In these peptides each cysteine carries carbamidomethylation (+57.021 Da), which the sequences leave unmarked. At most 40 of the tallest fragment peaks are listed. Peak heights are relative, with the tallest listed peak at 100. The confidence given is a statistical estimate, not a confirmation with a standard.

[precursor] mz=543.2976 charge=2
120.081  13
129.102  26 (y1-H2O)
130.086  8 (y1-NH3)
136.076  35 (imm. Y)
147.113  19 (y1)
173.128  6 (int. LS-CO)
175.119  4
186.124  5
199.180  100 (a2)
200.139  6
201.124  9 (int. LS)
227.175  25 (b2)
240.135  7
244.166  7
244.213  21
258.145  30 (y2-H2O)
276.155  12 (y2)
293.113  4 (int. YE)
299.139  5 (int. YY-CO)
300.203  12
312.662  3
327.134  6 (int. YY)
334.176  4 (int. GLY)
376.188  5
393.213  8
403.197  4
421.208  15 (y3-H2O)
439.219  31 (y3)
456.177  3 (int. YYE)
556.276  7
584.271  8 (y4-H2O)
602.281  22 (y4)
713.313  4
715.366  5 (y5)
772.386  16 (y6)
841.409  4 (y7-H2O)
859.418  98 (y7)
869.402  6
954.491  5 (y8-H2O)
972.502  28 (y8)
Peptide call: ILSGLYYEK, probability 99%
Modified residues: none
Molecular formula: C52H80N10O15
Intensity explained: 82%
Bond coverage: 8 of 8
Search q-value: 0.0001
Protein match: Phospholipase B-like (EHI_097630, C4M934)
Organism: Entamoeba histolytica

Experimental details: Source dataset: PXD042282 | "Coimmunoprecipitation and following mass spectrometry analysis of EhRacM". Sample species: Entamoeba histolytica HM-1:IMSS. Recorded for this sample: strain: HM-1:IMSS; material: trophozoites; genotype: empty vector (pEhEx-HA mock); treatment: DSP crosslinking; medium: BIS medium; extract: anti-HA co-immunoprecipitation eluate. Protein digestion was performed with trypsin. Spectrometer: Orbitrap Fusion Lumos.